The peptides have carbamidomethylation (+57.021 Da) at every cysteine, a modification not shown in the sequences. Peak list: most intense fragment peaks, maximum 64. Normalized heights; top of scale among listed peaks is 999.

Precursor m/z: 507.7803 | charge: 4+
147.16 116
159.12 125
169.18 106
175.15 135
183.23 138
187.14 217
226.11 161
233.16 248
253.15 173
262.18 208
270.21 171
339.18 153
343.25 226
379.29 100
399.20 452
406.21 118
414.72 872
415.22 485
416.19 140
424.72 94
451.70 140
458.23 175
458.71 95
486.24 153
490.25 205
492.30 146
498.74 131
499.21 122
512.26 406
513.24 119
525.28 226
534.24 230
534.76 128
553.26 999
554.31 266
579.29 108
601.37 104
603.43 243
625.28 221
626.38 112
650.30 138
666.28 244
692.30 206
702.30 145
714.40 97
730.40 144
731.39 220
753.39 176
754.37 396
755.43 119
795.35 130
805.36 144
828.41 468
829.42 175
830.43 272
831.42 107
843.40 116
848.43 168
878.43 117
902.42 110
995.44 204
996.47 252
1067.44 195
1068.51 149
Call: LRPGEPPTIAGGEQLLHSR
P(correct): 99%
Modifications: none
Formula: C88H146N28O27
Explained intensity: 43%
Taxon: Trichodesmium erythraeum
Observed mass: 2027.092 Da
Annotation:
- y1, 175.15
- b2-17, 253.15
- y2, 262.18
- b2, 270.21
- a3, 339.18
- y3, 399.20
- b4-18, 406.21
- b8^2, 424.72
- y9^2, 498.74
- y4, 512.26
- y4 iso1, 513.24
- a5 or y10-18^2, 525.28
- y10^2, 534.24
- b5, 553.26
- b5 iso1, 554.31
- y5, 625.28
- y5 iso1, 626.38
- b6, 650.30
- b14^2, 702.30
- y6, 753.39
- b8-18, 830.43
- b8, 848.43
- y9, 996.47
- y10, 1067.44
- y10 iso1, 1068.51

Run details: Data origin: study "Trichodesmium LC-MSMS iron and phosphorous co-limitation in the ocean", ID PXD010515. The biological source of the sample is Trichodesmium erythraeum IMS101. Sample conditions: strain: IMS101. The proteins underwent trypsin digestion. MS instrument: Orbitrap Fusion. Fragment masses are of low resolution, good to about 0.5 m/z.